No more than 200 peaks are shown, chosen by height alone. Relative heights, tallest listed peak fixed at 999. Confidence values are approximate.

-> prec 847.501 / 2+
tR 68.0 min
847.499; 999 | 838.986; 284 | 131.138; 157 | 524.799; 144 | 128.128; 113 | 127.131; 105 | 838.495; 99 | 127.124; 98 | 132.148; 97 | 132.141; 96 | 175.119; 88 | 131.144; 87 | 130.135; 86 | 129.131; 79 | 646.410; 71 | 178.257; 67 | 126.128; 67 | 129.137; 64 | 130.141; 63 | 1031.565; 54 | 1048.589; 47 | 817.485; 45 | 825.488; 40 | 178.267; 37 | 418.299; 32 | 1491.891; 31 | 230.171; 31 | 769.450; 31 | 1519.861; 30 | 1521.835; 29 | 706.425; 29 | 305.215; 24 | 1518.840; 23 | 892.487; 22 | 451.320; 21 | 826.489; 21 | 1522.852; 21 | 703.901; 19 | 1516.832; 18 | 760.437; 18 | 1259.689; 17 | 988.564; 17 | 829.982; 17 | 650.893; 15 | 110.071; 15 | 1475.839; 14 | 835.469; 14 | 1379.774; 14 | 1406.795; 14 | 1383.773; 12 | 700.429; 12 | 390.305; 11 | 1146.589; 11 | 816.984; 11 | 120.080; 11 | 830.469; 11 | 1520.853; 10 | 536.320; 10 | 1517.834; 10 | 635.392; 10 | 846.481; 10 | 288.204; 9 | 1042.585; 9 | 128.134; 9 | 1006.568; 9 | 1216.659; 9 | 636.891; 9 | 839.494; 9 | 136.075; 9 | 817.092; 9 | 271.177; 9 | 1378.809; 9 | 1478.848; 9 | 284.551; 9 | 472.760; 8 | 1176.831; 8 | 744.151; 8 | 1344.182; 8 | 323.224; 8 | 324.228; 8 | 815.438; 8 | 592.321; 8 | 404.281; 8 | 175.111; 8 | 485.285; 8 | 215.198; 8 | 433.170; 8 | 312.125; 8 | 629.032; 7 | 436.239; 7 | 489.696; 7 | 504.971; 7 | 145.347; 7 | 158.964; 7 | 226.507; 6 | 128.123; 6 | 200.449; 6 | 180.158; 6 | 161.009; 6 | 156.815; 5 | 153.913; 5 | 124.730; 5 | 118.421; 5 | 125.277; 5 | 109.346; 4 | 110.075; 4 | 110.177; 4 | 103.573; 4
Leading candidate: [TMTpro]-LIDGREAVTFLR (confidence 99%)
Formula: C70[13C]7H129N19[15N]2O21 | Monoisotopic mass: 1692.9847 Da | Backbone bonds with an ion: 8 of 11 | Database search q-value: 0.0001 | From protein: Dihydrolipoyllysine-residue succinyltransferase component of 2-oxoglutarate dehydrogenase complex, mitochondrial (Dlst, Q9D2G2) | Neutral mass: 1692.987 Da | Order not fixed by the main ion series: I2-D3, G4-R5, T9-F10
Fragment ions:
120.08  imm(F)
126.13  reporter
127.12  reporter
127.13  reporter
128.12  reporter
128.13  reporter
128.13  reporter
129.13  reporter
129.14  reporter
130.14  reporter
130.14  reporter
131.14  reporter
131.14  reporter
132.14  reporter
132.15  reporter
175.12  y1+
271.18  y2-NH3+
288.20  y2+
305.22  cleaved tag
390.31  a1+
418.30  b1+
524.80  y9++
536.32  y4+
635.39  y5+
646.41  b3+
703.90  b10++
706.43  y6+
760.44  b11++
835.47  y7+
838.50  precursor-H2O++
838.99  precursor-NH3++
839.49  precursor-NH3++ M+1
847.50  precursor++
1031.57  y9-NH3+
1042.59  b7-NH3+
1048.59  y9+
1146.59  y10-NH3+
1378.81  a10+
1406.80  b10+

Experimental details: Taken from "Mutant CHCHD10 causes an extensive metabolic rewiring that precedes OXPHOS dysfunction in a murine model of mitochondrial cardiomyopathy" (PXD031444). Species sampled: Mus musculus. The sample: material: heart. Digestion: trypsin. Instrument: Orbitrap Fusion Lumos (fragmentation by HCD).